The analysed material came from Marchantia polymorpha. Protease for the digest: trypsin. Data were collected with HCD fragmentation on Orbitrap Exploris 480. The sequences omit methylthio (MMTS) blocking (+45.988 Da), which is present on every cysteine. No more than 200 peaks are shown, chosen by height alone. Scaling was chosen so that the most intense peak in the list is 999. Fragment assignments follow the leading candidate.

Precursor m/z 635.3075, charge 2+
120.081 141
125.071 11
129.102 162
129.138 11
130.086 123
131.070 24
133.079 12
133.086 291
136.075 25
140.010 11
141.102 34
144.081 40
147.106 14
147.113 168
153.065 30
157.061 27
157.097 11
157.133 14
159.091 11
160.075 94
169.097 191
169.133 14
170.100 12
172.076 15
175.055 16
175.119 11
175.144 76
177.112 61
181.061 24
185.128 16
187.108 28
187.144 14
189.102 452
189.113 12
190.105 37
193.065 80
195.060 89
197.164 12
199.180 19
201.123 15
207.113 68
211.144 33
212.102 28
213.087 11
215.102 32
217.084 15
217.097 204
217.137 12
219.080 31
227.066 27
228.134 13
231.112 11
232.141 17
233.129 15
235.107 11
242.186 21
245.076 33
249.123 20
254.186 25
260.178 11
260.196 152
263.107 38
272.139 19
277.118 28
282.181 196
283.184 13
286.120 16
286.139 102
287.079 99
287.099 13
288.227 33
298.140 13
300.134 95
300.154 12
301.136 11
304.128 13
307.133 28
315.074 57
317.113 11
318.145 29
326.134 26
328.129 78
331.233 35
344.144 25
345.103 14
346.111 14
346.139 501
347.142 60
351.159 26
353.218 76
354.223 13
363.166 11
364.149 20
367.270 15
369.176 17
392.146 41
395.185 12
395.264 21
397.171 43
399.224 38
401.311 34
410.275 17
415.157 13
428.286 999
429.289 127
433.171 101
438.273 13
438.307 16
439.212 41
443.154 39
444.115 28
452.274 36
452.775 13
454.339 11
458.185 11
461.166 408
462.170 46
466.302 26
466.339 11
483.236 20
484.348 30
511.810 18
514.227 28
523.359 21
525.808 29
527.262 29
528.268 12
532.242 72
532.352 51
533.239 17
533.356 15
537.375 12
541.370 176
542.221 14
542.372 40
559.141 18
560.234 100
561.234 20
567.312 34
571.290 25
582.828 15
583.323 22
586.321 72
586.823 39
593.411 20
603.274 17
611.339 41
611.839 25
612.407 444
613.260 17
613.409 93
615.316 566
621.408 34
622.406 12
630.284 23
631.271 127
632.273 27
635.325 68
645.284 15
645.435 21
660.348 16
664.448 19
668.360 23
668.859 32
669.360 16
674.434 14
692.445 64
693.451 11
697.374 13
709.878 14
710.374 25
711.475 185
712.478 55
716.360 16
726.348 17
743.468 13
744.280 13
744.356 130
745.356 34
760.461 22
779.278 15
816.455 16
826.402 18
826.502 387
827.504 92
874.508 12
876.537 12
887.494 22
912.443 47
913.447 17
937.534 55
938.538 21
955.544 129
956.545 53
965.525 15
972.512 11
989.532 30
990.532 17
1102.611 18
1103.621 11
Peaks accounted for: 147.113 [y1 +K], 260.196 [y2 +I], 331.233 [y3 +A], 428.286 [y4 +P], 541.370 [y5 +L], 612.407 [y6 +A], 711.475 [y7 +V], 826.502 [y8 +D], 955.544 [y9 +E], 1102.611 [y10 +F], 315.074 [b2 +S(ph)F], 444.115 [b3 +E], 559.141 [b4 +D], 129.102 [y1-H2O], 130.086 [y1-NH3], 242.186 [y2-H2O], 410.275 [y4-H2O], 937.534 [y9-H2O], 217.097 [b2-H3PO4], 346.139 [b3-H3PO4], 461.166 [b4-H3PO4], 560.234 [b5-H3PO4], 631.271 [b6-H3PO4], 744.356 [b7-H3PO4], 912.443 [b9-H3PO4], 140.010 [a1], 287.079 [a2], 586.321 [p-H3PO4²⁺], 141.102 [int(PA-CO)], 157.133 [int(AL-CO)], 169.097 [int(PA)], 185.128 [int(AL)], 187.108 [int(DV-CO)], 211.144 [int(LP)], 215.102 [int(DV)], 217.084 [int(ED-CO)], 227.066 [int(ED-H2O)], 245.076 [int(ED)], 249.123 [int(FE-CO)], 277.118 [int(FE)], 282.181 [int(ALP)], 286.139 [int(DVA)], 326.134 [int(EDV-H2O)], 344.144 [int(EDV)], 353.218 [int(ALPA)], 392.146 [int(FED)], 395.264 [int(LPAI)], 399.224 [int(DVAL)], 120.081 [F immonium], 170.100 [int(PA) M+1], 283.184 [int(ALP) M+1], 347.142 [b3-H3PO4 M+1], 354.223 [int(ALPA) M+1], 429.289 [y4 M+1], 462.170 [b4-H3PO4 M+1], 542.372 [y5 M+1], 561.234 [b5-H3PO4 M+1], 586.823 [p-H3PO4²⁺ M+1], 613.409 [y6 M+1], 632.273 [b6-H3PO4 M+1], 712.478 [y7 M+1], 745.356 [b7-H3PO4 M+1], 827.504 [y8 M+1], 913.447 [b9-H3PO4 M+1], 938.538 [y9-H2O M+1], 956.545 [y9 M+1], 1103.621 [y10 M+1]
Best hit: S(ph)FEDVALPAIK
Estimated probability: 99%
Alternative assignments: none in contention
Molecular formula: C55H89N12O20P
Monoisotopic mass: 1268.6054 Da
Share of listed intensity explained: 60%
Order not shown by the fragments: none